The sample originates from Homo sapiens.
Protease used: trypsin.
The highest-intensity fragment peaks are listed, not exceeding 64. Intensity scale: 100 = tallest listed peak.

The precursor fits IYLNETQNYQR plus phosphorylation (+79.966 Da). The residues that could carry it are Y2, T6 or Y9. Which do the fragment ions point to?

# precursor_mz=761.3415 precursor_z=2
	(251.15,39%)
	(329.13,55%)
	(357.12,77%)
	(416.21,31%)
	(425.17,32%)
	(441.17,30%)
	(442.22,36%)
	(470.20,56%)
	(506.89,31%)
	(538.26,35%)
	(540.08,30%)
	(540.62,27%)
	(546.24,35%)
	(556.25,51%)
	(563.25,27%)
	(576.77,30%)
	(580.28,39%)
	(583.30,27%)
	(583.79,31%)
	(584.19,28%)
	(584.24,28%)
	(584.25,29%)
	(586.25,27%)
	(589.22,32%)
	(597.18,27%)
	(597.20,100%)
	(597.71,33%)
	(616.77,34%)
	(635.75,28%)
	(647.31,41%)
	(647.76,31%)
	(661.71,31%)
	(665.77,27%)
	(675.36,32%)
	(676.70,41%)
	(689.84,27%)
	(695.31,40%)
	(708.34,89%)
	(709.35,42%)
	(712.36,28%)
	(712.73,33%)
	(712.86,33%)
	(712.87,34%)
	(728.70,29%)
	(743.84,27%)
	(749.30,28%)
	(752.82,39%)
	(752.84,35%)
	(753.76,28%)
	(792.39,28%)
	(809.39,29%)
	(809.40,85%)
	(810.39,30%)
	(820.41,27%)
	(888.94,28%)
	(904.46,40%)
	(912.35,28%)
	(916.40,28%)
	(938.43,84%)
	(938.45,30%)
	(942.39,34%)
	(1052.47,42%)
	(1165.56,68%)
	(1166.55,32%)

A fit to b2 at 357.12, y7 at 938.43 and y9 at 1165.56 is obtained with Y2 and not with T6. The observation of b2 at 357.12, y5 at 708.34 and y7 at 938.43 is consistent with Y2 and inconsistent with Y9. The modification is placed on Y2, which gives IY[Phospho]LNETQNYQR.

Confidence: firm, 99%
Assigned peaks: 329.13 = a2, 357.12 = b2, 470.20 = b3, 556.25 = a4, 563.25 = y4-NH3, 580.28 = y4, 584.25 = b4, 708.34 = y5, 712.36 = p-H3PO4 2+, 712.86 = p-H3PO4 2+ M+1, 712.87 = p-H3PO4 2+ M+1, 752.82 = p-NH3 2+, 809.39 = y6, 810.39 = y6 M+1, 938.43 = y7, 942.39 = b7, 1052.47 = y8, 1165.56 = y9